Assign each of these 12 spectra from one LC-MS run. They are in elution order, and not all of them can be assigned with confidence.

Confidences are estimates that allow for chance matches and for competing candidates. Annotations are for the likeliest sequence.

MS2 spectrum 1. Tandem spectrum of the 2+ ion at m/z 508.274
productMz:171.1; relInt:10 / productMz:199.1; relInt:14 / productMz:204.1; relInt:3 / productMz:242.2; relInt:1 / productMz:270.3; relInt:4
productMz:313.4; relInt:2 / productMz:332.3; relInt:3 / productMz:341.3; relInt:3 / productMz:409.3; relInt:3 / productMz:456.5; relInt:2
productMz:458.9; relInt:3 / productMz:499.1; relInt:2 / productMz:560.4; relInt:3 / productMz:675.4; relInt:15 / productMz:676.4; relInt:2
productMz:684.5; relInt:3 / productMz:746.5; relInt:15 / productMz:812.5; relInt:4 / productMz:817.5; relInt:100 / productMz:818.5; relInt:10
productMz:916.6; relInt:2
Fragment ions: no ion series assigned
Assignment: none found

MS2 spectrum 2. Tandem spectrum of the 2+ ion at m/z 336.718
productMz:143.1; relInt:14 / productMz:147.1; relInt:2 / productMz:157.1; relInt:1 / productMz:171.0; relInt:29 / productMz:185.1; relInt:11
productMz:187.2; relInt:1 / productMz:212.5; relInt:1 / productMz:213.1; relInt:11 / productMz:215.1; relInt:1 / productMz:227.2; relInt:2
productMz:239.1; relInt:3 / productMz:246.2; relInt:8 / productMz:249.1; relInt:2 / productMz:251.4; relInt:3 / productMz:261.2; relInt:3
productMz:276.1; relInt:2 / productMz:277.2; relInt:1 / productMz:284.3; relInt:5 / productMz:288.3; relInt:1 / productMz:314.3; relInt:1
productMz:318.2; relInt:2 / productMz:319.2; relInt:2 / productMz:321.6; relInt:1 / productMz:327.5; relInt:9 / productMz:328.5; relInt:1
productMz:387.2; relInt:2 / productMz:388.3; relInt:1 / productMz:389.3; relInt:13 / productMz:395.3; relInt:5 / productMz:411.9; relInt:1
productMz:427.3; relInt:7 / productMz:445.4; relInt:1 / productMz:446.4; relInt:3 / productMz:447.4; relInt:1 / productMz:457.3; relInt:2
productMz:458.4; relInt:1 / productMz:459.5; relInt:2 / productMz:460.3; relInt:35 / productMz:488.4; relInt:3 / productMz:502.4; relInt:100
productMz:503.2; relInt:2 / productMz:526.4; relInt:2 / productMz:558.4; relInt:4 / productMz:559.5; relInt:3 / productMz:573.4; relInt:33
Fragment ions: no ion series assigned
Assignment: unassigned

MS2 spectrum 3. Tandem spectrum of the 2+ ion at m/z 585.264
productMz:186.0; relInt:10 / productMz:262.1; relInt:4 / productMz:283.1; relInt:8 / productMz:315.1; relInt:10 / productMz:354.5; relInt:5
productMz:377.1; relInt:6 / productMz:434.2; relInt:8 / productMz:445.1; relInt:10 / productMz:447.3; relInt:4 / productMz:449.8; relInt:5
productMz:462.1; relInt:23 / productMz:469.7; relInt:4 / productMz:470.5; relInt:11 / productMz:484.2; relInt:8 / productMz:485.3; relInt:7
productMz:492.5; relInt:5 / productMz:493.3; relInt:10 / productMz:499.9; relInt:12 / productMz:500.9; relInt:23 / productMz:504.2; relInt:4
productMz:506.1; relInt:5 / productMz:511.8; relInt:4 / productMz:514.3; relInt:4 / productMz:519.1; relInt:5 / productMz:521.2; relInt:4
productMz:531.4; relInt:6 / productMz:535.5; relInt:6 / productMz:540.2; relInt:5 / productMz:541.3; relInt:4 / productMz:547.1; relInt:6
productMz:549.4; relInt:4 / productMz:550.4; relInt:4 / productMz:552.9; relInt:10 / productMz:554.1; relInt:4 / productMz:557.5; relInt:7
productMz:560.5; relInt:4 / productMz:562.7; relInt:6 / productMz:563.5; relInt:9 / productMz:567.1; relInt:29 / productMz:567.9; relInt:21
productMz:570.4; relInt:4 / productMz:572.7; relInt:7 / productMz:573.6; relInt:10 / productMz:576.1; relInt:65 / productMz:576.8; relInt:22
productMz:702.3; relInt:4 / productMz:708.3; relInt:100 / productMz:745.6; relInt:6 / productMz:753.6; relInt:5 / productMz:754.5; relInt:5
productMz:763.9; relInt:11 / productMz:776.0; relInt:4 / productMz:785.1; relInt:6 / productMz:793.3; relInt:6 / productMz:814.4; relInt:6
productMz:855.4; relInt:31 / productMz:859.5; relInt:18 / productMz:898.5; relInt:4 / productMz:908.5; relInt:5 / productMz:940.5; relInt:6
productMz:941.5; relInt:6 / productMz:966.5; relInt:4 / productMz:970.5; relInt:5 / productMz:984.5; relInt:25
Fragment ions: b2 186.0; y2 262.1; b3 315.1; y3 377.1; a4 434.2; b4-17 445.1; b4 462.1; y4 540.2; precursor-18(2+) 576.1; y6 708.3; b7 793.3; y7 855.4; b8 908.5; y8-18 966.5; y8 984.5
Assignment: GQEFPAYDSR [0.85]
PTMs: none
Order not fixed by the main ion series: G1-Q2, P5-A6, S9-R10

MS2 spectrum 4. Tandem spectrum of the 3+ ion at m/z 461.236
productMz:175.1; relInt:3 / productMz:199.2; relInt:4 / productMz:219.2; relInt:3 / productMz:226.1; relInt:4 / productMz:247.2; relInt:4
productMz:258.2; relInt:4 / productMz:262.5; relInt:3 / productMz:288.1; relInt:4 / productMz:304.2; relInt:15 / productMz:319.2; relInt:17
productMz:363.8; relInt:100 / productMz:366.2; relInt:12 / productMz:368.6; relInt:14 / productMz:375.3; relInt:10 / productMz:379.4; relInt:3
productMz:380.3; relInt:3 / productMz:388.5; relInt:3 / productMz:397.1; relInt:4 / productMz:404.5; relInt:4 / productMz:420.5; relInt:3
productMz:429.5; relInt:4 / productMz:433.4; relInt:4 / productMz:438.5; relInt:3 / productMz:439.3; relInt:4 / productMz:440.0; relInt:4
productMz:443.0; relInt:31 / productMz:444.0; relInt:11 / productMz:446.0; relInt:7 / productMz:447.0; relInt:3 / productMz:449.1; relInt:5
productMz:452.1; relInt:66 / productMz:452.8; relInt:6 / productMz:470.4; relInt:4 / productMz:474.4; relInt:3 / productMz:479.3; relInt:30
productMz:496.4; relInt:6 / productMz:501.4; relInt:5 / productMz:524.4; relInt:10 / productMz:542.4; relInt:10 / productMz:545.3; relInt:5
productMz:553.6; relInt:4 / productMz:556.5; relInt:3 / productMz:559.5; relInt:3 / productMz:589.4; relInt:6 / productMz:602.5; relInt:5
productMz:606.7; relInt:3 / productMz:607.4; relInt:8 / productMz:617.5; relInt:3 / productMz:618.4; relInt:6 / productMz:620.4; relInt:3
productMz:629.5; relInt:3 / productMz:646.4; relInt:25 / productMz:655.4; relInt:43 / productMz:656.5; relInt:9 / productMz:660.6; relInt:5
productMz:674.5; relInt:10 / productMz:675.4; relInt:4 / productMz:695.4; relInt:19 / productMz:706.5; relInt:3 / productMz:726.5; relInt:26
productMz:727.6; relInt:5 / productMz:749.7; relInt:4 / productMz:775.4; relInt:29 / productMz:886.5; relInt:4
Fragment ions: y2-18 258.2; b5(2+) 304.2; b3 366.2; b6(2+) 368.6; y3 375.3; y8(2+) 452.1; y4 474.4; b4 479.3; b5 607.4; b11(2+) 618.4; y6 646.4; y7 775.4
Assignment: HDLIQEGDVVEK [0.98]
PTMs: none
Order not fixed by the main ion series: H1-L3, G7-D8, V10-E11

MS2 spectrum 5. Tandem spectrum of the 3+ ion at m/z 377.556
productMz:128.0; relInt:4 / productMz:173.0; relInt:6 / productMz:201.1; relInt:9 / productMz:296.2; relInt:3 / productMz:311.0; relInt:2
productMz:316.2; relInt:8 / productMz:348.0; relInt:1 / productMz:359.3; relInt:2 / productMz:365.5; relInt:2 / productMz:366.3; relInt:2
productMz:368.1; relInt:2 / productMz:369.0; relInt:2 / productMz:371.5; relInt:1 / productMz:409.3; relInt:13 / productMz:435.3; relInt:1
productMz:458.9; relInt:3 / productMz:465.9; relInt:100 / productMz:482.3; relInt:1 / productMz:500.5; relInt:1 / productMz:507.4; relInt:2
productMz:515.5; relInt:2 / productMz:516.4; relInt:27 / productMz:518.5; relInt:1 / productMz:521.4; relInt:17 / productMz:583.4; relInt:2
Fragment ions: b2 201.1; b3-18 296.2; y6(2+) 316.2; y8(2+) 409.3; y9(2+) 465.9; y10(2+) 516.4
Assignment: VTLADLGSAKR [0.90]
PTMs: none
Order not fixed by the main ion series: A4-D5, L6-R11

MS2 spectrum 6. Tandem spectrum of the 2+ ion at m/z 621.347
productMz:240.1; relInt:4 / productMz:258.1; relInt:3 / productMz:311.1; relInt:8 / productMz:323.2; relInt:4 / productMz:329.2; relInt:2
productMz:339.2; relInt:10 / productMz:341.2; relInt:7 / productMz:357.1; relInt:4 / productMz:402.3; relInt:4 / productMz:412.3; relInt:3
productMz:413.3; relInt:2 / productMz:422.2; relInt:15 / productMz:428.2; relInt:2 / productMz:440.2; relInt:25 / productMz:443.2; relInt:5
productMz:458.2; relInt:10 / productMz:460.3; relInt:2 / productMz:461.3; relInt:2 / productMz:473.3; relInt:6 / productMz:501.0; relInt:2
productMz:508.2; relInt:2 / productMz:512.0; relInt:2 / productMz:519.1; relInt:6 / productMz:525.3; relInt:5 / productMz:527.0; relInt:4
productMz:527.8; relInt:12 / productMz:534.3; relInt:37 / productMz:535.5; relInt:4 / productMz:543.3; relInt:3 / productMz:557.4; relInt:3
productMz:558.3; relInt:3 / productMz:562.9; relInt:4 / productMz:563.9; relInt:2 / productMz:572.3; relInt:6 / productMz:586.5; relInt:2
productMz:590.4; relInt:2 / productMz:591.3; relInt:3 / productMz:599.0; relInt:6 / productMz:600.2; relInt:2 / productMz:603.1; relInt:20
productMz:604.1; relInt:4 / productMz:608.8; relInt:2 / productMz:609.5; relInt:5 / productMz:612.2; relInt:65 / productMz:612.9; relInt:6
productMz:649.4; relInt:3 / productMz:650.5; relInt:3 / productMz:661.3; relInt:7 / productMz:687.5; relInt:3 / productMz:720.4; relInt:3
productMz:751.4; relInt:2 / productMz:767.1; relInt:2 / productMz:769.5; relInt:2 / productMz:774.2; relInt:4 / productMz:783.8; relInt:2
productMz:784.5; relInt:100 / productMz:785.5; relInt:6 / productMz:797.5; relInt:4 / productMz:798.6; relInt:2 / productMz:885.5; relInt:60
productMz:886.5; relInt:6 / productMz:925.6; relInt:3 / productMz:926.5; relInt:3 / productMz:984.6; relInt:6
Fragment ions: b3-18 240.1; b3 258.1; a4 329.2; b4-18 339.2; y4 402.3; b5-18 440.2; b5 458.2; y5 473.3; y11-18(2+) 534.3; precursor-18(2+) 612.2; b8-18 751.4; b8 769.5; y8 784.5; y8 13C 785.5; y9 885.5; y9 13C 886.5; y10 984.6
Assignment: VGTVTPDVAGAVR [0.98]
PTMs: none
Order not fixed by the main ion series: V1-T3, P6-V8, G10-R13

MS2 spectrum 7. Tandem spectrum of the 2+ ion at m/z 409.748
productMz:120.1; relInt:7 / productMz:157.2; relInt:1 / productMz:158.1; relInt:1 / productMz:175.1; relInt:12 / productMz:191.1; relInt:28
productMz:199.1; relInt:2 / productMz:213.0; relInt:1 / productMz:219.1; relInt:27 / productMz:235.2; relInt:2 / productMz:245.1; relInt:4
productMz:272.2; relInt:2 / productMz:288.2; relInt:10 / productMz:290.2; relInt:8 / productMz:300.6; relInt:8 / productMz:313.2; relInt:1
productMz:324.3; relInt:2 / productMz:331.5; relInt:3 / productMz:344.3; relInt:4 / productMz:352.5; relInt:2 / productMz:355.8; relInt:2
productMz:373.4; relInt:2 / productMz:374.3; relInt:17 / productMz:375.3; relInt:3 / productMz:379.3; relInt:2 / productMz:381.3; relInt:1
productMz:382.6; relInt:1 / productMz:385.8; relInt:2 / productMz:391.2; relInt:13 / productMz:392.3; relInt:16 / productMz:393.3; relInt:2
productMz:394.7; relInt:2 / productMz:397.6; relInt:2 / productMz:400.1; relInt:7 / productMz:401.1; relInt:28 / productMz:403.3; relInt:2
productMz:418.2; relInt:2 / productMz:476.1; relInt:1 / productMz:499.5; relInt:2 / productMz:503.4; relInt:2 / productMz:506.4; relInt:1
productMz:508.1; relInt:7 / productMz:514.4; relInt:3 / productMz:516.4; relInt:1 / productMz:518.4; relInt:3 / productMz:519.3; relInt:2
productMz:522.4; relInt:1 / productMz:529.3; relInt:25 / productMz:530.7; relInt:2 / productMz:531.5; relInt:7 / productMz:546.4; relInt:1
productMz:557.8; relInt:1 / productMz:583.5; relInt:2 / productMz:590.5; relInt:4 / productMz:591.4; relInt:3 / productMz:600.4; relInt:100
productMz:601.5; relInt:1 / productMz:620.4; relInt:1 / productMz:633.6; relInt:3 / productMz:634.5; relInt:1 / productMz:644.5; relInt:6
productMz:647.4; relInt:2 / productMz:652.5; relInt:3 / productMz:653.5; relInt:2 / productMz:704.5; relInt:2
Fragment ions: y1 175.1; a2 191.1; b2 219.1; y2 288.2; b3 290.2; y5(2+) 300.6; y6(2+) 374.3; b4 418.2; b5-17 514.4; y4 529.3; y5-17 583.5; y5 600.4; y5 13C 601.5; b6 644.5
Assignment: AM[Oxidation]AKLLR [0.90]
PTMs: oxidation on M2
Order not fixed by the main ion series: none

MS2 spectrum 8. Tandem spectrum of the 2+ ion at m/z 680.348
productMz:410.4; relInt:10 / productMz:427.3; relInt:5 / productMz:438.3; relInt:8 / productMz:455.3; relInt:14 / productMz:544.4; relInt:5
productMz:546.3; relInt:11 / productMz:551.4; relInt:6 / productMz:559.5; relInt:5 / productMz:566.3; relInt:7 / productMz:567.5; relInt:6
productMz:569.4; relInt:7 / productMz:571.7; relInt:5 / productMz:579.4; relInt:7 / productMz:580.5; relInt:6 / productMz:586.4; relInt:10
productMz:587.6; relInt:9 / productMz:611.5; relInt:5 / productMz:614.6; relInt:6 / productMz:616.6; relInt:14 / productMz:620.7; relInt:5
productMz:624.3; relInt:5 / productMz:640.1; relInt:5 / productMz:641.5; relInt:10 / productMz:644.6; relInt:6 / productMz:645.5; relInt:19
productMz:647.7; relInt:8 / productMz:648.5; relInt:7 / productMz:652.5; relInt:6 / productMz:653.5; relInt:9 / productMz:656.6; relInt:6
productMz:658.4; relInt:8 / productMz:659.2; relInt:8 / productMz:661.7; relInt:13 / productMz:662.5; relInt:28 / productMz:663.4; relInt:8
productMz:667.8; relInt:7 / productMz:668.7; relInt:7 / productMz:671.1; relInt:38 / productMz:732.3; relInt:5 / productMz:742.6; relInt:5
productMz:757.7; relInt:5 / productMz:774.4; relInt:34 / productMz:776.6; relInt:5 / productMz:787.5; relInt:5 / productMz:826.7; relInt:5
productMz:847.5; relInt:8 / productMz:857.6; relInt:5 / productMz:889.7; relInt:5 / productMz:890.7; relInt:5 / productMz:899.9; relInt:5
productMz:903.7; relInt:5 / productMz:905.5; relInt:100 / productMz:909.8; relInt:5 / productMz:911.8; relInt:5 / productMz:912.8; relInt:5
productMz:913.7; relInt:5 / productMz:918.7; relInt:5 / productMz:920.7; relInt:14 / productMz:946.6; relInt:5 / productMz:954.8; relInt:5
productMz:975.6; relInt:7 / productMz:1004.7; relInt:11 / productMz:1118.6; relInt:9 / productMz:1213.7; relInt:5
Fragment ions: a5 427.3; b5-17 438.3; b5 455.3; y5 546.3; b6-17 569.4; b6 586.4; y11(2+) 616.6; y6 645.5; precursor-18(2+) 671.1; y7 774.4; y8 905.5; y9 1004.7; y10 1118.6
Assignment: AGLNVMEVNDAVK [0.98]
PTMs: none
Order not fixed by the main ion series: A1-G2, N9-K13

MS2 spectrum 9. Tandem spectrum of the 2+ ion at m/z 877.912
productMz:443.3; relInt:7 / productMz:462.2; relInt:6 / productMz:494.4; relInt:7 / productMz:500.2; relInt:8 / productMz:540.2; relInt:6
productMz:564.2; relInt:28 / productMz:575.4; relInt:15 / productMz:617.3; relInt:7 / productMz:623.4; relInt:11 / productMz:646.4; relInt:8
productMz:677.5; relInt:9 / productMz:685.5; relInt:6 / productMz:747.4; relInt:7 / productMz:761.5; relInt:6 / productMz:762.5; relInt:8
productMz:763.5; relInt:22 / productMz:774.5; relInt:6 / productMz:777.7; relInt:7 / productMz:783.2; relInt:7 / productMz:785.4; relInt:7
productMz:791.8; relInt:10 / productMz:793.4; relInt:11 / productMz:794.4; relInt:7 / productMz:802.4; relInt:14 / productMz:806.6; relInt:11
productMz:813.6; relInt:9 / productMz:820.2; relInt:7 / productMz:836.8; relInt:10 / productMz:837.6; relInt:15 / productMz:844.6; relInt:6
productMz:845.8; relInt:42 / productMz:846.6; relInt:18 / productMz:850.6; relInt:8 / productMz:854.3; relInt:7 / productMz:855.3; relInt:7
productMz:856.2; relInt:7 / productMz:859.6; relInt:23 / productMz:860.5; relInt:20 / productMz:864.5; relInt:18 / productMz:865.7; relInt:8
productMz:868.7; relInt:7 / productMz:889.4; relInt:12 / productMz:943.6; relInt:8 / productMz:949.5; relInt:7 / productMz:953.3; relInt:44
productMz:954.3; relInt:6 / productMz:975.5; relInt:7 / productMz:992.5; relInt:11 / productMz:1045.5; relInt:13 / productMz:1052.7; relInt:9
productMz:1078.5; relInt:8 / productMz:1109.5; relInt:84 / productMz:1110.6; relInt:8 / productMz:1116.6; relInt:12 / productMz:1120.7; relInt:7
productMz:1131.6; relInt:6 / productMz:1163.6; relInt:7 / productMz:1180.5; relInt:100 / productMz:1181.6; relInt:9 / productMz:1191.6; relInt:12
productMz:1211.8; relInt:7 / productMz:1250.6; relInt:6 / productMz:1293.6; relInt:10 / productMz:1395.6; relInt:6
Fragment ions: b4 462.2; y5 564.2; y6 677.5; a8 774.5; b8-17 785.4; b8 802.4; y7 806.6; b9 949.5; y8 953.3; y8 13C 954.3; b10 1078.5; a11 1163.6; b11 1191.6; y12 1293.6; b13 1395.6
Assignment: FGQEVAGIM[Oxidation]ELGM[Oxidation]ANR [0.60]

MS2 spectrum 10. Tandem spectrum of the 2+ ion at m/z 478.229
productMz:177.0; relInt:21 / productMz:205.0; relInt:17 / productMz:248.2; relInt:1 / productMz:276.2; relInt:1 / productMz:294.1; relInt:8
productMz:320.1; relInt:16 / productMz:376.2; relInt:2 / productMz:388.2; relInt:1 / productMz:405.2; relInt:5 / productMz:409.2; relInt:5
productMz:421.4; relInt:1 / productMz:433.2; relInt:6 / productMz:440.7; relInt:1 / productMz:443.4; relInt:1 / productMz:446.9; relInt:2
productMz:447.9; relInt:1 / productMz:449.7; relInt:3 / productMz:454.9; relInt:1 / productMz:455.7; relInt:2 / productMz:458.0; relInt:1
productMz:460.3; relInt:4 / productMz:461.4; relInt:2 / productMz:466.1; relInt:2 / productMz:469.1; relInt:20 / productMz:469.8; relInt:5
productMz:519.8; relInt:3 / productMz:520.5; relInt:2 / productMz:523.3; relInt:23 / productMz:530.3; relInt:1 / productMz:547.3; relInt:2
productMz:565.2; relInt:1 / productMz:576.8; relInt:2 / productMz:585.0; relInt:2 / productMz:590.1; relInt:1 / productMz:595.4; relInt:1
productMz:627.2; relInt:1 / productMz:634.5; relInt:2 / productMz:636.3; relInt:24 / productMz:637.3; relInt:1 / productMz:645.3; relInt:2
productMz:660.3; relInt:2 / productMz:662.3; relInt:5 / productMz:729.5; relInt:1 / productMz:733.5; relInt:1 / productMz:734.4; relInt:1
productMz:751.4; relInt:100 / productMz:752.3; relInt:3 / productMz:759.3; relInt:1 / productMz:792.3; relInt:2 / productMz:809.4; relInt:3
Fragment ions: a2 177.0; b2 205.0; y2 294.1; b3 320.1; a4 405.2; y3 409.2; b4 433.2; y7(2+) 449.7; precursor-18(2+) 469.1; y4 523.3; y5 636.3; y5 13C 637.3; b6-17 645.3; b6 662.3; y6 751.4; y6 13C 752.3; b7 809.4
Assignment: GFDLNDFK [0.99]
PTMs: none
Order not fixed by the main ion series: none

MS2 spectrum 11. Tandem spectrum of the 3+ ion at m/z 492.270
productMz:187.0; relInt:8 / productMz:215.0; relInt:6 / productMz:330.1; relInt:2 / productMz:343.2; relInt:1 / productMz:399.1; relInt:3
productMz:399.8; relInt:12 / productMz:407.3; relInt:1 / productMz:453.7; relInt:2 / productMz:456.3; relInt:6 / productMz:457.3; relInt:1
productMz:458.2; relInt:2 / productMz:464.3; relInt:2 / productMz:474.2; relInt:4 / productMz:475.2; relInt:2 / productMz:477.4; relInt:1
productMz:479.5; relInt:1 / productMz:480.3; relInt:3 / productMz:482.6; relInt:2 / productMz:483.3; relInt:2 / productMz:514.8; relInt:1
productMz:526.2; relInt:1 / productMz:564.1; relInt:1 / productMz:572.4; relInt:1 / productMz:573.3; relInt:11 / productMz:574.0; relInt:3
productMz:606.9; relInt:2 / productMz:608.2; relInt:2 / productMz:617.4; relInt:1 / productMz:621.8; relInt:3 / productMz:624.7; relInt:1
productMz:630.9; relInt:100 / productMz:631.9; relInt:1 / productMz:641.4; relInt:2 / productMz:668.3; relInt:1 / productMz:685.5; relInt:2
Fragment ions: a2 187.0; b2 215.0; y7(2+) 399.8; y8(2+) 456.3; y10(2+) 573.3; y11-18(2+) 621.8; y11(2+) 630.9; y6 685.5
Assignment: DVDYALLIGSRPR [0.95]
PTMs: none
Order not fixed by the main ion series: D1-V2, Y4-A5, I8-R13

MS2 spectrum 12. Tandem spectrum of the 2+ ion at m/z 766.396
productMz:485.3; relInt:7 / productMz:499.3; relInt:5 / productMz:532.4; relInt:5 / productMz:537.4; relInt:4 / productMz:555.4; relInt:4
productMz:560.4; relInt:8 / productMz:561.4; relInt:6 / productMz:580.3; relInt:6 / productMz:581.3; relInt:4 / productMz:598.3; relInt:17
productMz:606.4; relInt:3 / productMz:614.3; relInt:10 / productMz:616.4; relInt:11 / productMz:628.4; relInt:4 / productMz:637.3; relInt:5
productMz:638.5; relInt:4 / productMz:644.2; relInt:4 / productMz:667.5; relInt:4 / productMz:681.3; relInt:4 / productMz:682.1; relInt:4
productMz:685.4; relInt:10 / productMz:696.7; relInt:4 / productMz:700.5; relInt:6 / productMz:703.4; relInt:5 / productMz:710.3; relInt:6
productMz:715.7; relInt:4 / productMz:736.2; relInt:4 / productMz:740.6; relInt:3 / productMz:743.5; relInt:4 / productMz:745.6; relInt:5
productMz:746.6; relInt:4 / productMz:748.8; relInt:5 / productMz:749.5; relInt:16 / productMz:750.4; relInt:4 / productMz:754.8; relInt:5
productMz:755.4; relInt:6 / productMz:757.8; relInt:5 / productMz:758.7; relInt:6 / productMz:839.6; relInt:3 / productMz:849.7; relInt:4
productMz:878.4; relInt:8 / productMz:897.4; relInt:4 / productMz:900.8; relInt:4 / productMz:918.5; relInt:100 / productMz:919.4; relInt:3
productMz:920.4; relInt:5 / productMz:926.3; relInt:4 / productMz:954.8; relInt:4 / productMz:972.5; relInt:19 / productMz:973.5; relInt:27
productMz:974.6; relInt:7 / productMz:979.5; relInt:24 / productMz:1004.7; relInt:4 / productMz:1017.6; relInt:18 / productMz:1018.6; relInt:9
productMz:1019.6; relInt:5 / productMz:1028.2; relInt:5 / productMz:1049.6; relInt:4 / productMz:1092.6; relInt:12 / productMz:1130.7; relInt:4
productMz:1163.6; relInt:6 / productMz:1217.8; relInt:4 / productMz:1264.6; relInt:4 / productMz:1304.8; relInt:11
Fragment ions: no ion series assigned
Assignment: no peptide assigned

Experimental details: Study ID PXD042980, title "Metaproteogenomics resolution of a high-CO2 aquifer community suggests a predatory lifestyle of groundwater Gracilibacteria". Metaproteogenomics of a high-CO2 cold-water geyser groundwater community enriched in Gracilibacteria, sampled over a 12-day time series. Groundwater was sequentially filtered onto 0.2-µm and 0.1-µm filters; metaproteomes were measured for a time series of 0.2-µm filters, pooled size fractions and a bulk 0.1-µm filter to infer Gracilibacteria lifestyle from expressed proteins. Sample conditions: organism: groundwater microbial community; material: filtered groundwater biomass; setting: high-CO2 cold-water geyser groundwater; extract: SDS protein extract, in-gel tryptic digest. The proteins had been digested by trypsin. Instrument: LTQ Orbitrap Elite; fragmentation: CID. Fragment masses are of low resolution, good to about 0.5 m/z.